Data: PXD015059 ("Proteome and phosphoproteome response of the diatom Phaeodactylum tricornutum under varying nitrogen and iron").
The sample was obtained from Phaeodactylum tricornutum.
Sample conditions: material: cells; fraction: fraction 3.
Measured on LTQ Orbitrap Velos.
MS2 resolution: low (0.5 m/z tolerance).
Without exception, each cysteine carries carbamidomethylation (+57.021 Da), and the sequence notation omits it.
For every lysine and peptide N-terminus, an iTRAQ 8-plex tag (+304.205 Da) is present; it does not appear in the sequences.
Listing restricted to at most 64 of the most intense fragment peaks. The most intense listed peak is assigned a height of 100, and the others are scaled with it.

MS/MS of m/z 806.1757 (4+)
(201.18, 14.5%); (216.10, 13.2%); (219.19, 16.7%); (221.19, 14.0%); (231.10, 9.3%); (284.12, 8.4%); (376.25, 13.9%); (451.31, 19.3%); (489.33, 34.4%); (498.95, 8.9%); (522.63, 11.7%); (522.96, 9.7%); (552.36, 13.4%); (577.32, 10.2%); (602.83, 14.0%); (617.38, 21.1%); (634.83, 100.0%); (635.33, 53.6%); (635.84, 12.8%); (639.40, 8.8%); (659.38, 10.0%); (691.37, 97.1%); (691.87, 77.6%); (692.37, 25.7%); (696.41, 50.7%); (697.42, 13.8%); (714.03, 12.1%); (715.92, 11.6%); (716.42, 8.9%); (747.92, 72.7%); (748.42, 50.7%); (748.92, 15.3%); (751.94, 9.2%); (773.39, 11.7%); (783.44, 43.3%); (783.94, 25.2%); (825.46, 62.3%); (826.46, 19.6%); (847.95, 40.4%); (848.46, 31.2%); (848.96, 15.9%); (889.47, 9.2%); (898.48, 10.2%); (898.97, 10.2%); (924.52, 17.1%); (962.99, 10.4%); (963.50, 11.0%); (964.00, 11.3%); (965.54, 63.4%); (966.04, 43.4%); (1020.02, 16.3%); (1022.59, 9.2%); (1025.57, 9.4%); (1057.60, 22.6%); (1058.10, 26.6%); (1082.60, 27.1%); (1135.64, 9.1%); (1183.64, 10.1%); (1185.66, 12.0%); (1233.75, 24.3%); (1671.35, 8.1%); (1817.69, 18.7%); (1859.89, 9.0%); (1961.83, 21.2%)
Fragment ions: 451.31 = y1 | 552.36 = y2 | 748.42 = y4 | 691.37 = y8++ | 747.92 = y9++ | 783.44 = y10++ | 522.96 = y10+++ | 1135.64 = y16++ | 376.25 = b1 | 825.46 = b17+++ | 659.38 = b3-H2O | 924.52 = a5 or b20+++
Possible peptides:
1. ADWQM[+15.9949]ARETSCAISKGGPVTK, 99%
Elemental formula: C117[13C]21H229N38[15N]3O42S2 | Share of listed intensity explained: 27% | Backbone bonds with an ion: 8 of 20 | Residues whose order the peaks leave open: D2-M5, A6-C11, S14-G17, P18-V19